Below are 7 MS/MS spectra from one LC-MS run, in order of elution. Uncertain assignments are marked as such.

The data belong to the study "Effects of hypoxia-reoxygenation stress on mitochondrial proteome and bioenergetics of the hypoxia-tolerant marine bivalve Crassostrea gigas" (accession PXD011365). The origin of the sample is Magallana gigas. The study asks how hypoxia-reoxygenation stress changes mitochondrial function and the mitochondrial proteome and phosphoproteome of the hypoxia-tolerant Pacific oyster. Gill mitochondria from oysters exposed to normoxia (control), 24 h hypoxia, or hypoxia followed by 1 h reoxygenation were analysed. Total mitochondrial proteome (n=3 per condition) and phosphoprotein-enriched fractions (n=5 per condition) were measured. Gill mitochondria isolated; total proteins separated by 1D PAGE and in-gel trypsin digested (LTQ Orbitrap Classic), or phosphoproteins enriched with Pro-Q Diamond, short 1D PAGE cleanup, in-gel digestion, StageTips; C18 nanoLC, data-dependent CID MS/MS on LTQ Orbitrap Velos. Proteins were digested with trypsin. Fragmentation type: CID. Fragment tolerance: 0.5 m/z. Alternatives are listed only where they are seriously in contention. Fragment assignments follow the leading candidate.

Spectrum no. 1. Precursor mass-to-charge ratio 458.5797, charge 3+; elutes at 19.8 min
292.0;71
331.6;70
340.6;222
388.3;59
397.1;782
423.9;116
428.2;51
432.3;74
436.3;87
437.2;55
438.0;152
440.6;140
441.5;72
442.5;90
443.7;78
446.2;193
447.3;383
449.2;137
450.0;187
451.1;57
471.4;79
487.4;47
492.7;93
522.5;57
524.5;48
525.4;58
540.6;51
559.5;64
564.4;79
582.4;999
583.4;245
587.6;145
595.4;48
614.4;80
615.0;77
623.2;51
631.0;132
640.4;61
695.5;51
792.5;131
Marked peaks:
- y5, 525.4
- y7, 695.5
- b6++, 340.6
- b10++, 522.5
- b12++, 614.4
- b4-H2O, 436.3
- y6 or b5, 582.4
- y8 or b7, 792.5
First choice: (cam)-HTTGQPLGGHAIK 0.70 / another sequence or form 0.30

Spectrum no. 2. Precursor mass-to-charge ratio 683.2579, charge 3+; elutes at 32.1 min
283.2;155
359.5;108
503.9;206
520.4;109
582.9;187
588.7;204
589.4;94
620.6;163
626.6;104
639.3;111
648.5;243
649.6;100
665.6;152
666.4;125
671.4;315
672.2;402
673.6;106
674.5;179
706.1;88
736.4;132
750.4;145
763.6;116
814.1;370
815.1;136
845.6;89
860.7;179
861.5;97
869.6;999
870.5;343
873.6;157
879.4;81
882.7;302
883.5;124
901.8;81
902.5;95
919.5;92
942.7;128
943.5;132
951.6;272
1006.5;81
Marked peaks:
- y6, 750.4
- y7, 879.4
- y8++, 520.4
- y14++, 869.6
- b15++, 951.6
- a2, 283.2
First choice: YFGSHC(cam)QEC(cam)EGC(cam)D(me)QEK 0.20 / YFGSHC(cam)QEC(cam)EGC(cam)DQE(me)K 0.15 / another sequence or form 0.65
Too few site-determining ions to place the modification firmly.

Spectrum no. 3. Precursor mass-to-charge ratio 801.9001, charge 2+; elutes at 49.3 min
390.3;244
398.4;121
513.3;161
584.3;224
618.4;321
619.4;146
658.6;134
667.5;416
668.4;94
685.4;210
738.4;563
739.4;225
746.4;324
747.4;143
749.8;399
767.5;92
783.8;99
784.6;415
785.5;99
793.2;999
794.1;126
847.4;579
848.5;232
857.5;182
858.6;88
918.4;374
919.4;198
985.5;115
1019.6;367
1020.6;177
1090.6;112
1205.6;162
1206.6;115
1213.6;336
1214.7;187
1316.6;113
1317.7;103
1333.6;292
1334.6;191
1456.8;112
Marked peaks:
- y3, 390.3
- y5, 618.4
- y6, 746.4
- y7, 847.4
- y8, 918.4
- y9, 1019.6
- y10, 1090.6
- y11, 1205.6
- y12, 1333.6
- y12++, 667.5
- b3, 398.4
- b4, 513.3
- b5, 584.3
- b6, 685.4
- b8, 857.5
- b9, 985.5
- b11, 1213.6
- b13, 1456.8
- y12-NH3, 1316.6
- y12-H2O++, 658.6
- b7-H2O, 738.4
- precursor-H2O++, 793.2
- y5 M+1, 619.4
- y6 M+1, 747.4
- y7 M+1, 848.5
- b8 M+1, 858.6
- y8 M+1, 919.4
- y9 M+1, 1020.6
- y11 M+1, 1206.6
- b11 M+1, 1214.7
- y12-NH3 M+1, 1317.7
- y12 M+1, 1334.6
First choice: (cam)-VIQDATATQDINEK 0.70 / another sequence or form 0.30

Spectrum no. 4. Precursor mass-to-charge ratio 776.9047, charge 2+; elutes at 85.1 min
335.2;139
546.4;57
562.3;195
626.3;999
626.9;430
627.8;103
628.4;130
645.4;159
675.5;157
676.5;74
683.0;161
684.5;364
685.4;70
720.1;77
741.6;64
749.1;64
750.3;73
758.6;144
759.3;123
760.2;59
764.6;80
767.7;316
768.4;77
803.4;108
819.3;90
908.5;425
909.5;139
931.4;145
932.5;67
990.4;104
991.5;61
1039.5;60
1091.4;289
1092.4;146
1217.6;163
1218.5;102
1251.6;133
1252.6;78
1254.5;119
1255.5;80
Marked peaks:
- y3, 335.2
- y5, 562.3
- y6, 675.5
- y7, 803.4
- y10++, 628.4
- y11++, 684.5
- b6, 750.3
- precursor-H2O++, 767.7
- y6 M+1, 676.5
First choice: IALYC(cam)Q(deam)QLNITSK 0.75 / another sequence or form 0.25

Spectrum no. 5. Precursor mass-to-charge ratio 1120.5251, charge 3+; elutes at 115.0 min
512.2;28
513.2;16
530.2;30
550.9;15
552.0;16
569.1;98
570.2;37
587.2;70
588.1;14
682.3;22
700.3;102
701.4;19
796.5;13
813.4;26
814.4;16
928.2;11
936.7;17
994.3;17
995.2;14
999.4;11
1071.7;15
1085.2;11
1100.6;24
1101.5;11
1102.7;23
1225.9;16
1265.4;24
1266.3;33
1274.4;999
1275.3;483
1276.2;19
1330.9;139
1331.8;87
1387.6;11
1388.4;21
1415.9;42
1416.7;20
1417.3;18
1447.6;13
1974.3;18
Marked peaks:
- y9, 1100.6
- y22++, 1274.4
- y23++, 1330.9
- y25++, 1415.9
- b5, 530.2
- b6, 587.2
- b7, 700.3
- b8, 813.4
- y22-H2O++, 1265.4
- b5-H2O, 512.2
- b6-H2O, 569.1
- b7-H2O, 682.3
- b6 M+1, 588.1
- b7 M+1, 701.4
- b8 M+1, 814.4
- y9 M+1, 1101.5
First choice: C(cam)GN(-nh3)NTGLIPSNYVDQNTEAIDYPLHEASKR 0.20 / C(cam)GNN(-nh3)TGLIPSNYVDQNTEAIDYPLHEASKR 0.20 / another sequence or form 0.60
Too few site-determining ions to place the modification firmly.

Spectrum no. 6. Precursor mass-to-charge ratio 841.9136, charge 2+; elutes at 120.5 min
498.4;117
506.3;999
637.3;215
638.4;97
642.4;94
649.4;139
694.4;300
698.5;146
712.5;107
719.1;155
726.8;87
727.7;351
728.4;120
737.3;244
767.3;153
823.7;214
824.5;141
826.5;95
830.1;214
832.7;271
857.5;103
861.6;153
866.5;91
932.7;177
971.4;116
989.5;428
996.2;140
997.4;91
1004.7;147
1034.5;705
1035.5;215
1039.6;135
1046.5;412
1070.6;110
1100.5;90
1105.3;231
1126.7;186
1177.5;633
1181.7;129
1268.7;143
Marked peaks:
- y4, 506.3
- y5, 637.3
- y6, 694.4
- y7, 857.5
- y8, 971.4
- y9, 1100.5
- y12++, 728.4
- b6, 712.5
- b7, 826.5
- b8, 989.5
- b9, 1046.5
- b10, 1177.5
- y5 M+1, 638.4
First choice: (cam)-AVIELENYGMPFSR 0.75 / another sequence or form 0.25

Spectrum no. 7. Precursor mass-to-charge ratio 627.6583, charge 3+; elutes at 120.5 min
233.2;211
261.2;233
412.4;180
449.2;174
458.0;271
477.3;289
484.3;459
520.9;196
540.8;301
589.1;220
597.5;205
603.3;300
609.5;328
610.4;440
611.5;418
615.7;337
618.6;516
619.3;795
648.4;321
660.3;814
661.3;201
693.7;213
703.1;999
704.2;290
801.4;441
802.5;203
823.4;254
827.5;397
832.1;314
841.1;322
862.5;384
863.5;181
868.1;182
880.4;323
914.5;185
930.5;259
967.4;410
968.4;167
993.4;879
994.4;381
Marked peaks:
- y5, 603.3
- y6, 660.3
- y7, 823.4
- y7++, 412.4
- y8, 880.4
- y9, 967.4
- y9++, 484.3
- y10++, 540.8
- y11++, 597.5
- y13++, 703.1
- y15++, 841.1
- b4, 477.3
- b7, 801.4
- b8, 914.5
- b8++, 458.0
- b16++, 868.1
- b10-H2O++, 520.9
- y6 M+1, 661.3
- b7 M+1, 802.5
- y9 M+1, 968.4
First choice: LSYLPNLLSGYGC(pam)NPAK 0.70 / another sequence or form 0.30